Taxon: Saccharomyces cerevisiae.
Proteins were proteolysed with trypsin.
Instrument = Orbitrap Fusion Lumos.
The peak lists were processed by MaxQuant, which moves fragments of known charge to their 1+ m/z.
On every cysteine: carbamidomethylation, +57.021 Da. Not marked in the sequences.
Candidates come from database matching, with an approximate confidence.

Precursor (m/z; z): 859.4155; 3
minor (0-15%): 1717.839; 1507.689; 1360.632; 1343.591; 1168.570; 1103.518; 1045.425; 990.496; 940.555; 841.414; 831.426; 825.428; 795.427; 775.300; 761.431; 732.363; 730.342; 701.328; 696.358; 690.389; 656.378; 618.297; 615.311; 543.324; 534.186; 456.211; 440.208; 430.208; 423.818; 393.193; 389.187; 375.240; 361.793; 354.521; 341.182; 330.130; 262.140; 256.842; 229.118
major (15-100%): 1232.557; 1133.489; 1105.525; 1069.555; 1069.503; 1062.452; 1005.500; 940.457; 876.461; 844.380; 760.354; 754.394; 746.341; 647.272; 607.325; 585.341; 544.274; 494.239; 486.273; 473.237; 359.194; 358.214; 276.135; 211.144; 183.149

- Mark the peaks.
  183.149 internal PL-CO, 211.144 internal PL, 262.140 y2, 276.135 internal FQ, 330.130 internal AEE, 341.182 y3-H2O, 358.214 internal PLF, 359.194 y3, 389.187 b4, 456.211 y4-NH3, 473.237 y4, 486.273 internal PLFQ, 544.274 y5, 585.341 internal PLFQV, 615.311 y6, 647.272 b6, 656.378 internal PLFQVA, 696.358 b7-CH4SO, 730.342 y7, 732.363 a7, 760.354 b7, 795.427 b8-CH4SO, 841.414 b8-H2O, 844.380 y8, 1045.425 y9-NH3, 1062.452 y9, 1069.555 b10, 1133.489 y10, 1232.557 y11, 1343.591 y12-NH3, 1507.689 y13

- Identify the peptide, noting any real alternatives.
  IGM[Oxidation]AEEIVPLFQVAW[Dioxidation]NDAANPDK 0.90

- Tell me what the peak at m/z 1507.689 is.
  The signal at m/z 1507.689 corresponds to y13, namely the last 13 residues (FQVAWNDAANPDK), charge 1+.

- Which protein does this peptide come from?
  Acetyl-CoA carboxylase (ACC1, Q00955), residues 1629 to 1651.